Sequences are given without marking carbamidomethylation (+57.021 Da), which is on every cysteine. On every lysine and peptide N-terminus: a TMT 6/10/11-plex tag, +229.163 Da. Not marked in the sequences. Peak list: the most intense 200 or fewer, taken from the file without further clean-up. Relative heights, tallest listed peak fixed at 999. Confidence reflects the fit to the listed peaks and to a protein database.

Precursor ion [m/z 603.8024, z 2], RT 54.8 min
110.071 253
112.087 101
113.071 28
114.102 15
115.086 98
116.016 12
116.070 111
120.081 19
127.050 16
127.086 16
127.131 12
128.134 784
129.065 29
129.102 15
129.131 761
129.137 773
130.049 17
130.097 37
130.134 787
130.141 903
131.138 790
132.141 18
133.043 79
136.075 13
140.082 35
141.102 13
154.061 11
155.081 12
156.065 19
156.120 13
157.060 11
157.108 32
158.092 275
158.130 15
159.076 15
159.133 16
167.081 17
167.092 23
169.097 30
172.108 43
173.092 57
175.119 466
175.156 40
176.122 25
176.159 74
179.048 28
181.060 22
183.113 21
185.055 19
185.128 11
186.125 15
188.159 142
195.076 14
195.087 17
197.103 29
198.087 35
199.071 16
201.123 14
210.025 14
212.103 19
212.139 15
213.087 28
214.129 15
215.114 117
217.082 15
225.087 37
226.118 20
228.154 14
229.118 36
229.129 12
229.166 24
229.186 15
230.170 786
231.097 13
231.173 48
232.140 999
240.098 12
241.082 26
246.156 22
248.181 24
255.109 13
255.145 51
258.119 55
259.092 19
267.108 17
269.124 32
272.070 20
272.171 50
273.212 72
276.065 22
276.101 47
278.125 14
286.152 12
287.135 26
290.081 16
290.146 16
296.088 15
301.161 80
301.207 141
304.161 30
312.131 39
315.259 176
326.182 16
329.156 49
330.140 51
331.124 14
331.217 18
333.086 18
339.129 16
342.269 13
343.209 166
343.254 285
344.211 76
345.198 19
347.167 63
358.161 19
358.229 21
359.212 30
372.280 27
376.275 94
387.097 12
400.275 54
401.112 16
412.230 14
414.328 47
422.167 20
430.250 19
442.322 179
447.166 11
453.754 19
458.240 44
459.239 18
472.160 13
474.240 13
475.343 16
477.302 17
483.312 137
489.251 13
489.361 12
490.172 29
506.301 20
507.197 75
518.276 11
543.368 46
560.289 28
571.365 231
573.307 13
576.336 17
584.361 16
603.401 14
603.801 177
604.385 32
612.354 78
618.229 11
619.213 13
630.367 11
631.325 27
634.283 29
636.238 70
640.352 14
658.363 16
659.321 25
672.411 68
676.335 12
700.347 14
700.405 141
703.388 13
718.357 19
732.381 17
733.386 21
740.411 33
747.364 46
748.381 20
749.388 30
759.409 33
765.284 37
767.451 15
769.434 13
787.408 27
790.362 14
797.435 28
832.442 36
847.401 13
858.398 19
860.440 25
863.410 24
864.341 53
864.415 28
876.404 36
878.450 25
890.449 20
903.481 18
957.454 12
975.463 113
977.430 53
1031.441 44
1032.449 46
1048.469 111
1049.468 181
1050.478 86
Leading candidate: LVEECN(deam)GR
Reliability: 0.99
Modifications: deamidation on N6; Bond coverage: 7 of 7; From protein: Phosphatidylserine lipase ABHD16A (ABHD16A, O95870); Measured neutral mass: 1205.590 Da; Residues the ladder does not order: none
Annotated peaks: y1 at 175.119, y2 at 232.140, y3 at 347.167, y4 at 507.197, y5 at 636.238, y6 at 765.284, b1 at 343.254, b2 at 442.322, b3 at 571.365, b4 at 700.405, b5 at 860.440, b6 at 975.463, y1-H2O at 157.108, y1-NH3 at 158.092, y2-H2O at 214.129, y2-NH3 at 215.114, y3-H2O at 329.156, y3-NH3 at 330.140, y4-NH3 at 490.172, y5-H2O at 618.229, y5-NH3 at 619.213, b6-H2O at 957.454, a1 at 315.259, a2 at 414.328, a3 at 543.368, a4 at 672.411, a5 at 832.442, precursor(2+) at 603.801, internal VE-CO at 201.123, internal VE at 229.118, internal EE-CO at 231.097, internal EE-H2O at 241.082, internal EE at 259.092, internal EC-H2O at 272.070, internal CN(deam) at 276.065, internal EC at 290.081, internal CN(deam)G at 333.086, internal VEE at 358.161, imm. R-NH3 at 112.087, imm. C(cam) at 133.043, whole tag at 230.170, tag reporter at 127.131, tag reporter at 128.134, tag reporter at 129.131, tag reporter at 129.137, tag reporter at 130.134, tag reporter at 130.141, tag reporter at 131.138, tag reporter isotope at 132.141, y1 isotope at 176.122, whole tag isotope at 231.173

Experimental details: Sample species: Homo sapiens. Sample details: strain: KKU-213; material: biliary tract cancer cells; extract: whole proteome. The digestion used trypsin. The peptides were measured on Q Exactive.